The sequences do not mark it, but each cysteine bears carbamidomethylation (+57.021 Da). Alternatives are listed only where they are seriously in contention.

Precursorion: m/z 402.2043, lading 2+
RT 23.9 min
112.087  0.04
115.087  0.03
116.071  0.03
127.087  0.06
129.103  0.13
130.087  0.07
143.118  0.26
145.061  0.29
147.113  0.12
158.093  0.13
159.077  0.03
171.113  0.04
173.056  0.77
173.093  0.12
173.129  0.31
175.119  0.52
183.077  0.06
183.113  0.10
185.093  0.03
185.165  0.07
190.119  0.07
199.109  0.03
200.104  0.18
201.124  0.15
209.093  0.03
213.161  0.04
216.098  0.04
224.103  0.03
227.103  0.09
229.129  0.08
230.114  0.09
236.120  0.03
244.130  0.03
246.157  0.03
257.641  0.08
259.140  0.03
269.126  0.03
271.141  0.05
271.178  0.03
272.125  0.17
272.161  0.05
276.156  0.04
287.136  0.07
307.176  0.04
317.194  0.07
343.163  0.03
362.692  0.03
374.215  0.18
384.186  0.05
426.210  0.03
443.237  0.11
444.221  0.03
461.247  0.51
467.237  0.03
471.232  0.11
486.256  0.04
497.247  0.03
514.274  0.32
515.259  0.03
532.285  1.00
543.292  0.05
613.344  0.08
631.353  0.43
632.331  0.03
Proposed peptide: (+43.01)-EVASGAAR (confident)
Modifications: carbamylation on the N-terminus | Chemical formula: C31H54N12O13 | Precursor error: +0.9 ppm | Bonds covered: 7 of 7 | Observed mass: 802.394 Da
Explained peaks:
mz,ion
532.285,y6
173.056,b1
175.119,y1
461.247,y5
631.353,y7
514.274,y6-18
145.061,a1
143.118,internal-VA-28
200.104,internal-GAA
374.215,y4
272.125,b2
158.093,y1-17
443.237,y5-18
613.344,y7-18
257.641,y6-18^2
229.129,y2-17
317.194,y3
287.136,internal-ASGA
307.176,y7-18^2
216.098,internal-ASG
112.087,immonium R-17
171.113,internal-VA
444.221,y5-17
159.077,internal-AS
515.259,y6-17
246.157,y2
244.130,a2
343.163,b3

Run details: Species sampled: Homo sapiens. Sample conditions: clinical group: histologically normal; time: fetal; material: placenta; extract: basic reversed-phase peptide fractionation; method: basic reversed-phase fractionation, LTQ Orbitrap Elite; fraction: 18. The digest was prepared with trypsin. Fragmented by HCD.